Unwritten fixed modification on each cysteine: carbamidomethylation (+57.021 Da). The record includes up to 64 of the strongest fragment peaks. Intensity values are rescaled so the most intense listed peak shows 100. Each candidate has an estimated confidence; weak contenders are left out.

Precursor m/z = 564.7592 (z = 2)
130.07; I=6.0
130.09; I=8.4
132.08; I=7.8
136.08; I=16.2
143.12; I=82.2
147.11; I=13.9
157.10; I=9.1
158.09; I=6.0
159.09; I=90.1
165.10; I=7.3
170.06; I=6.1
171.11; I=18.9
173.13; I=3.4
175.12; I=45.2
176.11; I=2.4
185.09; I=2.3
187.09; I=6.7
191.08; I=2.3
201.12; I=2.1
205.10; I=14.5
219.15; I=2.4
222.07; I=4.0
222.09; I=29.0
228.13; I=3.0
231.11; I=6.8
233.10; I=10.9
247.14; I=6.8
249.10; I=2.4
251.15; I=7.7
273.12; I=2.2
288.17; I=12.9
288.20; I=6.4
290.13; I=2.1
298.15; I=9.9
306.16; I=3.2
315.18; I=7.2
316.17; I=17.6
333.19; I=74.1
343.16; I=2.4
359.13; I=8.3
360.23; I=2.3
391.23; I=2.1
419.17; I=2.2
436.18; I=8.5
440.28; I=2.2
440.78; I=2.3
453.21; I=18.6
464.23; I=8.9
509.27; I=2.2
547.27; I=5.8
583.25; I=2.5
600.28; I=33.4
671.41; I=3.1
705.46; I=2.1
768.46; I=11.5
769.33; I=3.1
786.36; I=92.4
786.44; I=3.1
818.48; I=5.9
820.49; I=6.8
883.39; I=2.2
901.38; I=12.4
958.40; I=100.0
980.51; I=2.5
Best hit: AVGDWFYDR, 99%
Modified residues: none
Precursor error: +0.2 ppm
Intensity explained: 61%
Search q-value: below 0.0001
Observed mass: 1127.504 Da
Ions assigned: 136.08 [immonium Y] | 143.12 [a2] | 157.10 [internal VG] | 158.09 [y1-NH3] | 159.09 [immonium W] | 171.11 [b2] | 175.12 [y1] | 228.13 [b3] | 273.12 [y2-NH3] | 343.16 [b4] | 359.13 [internal GDW] | 436.18 [y3-NH3] | 453.21 [y3] | 583.25 [y4-NH3] | 600.28 [y4] | 769.33 [y5-NH3] | 786.36 [y5] | 901.38 [y6] | 958.40 [y7]

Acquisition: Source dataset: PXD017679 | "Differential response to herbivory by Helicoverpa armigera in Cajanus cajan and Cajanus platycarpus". Taxonomy: Cajanus cajan. The sample: material: leaf. The peptides come from proteins digested with trypsin. The peptides were measured on Q Exactive HF.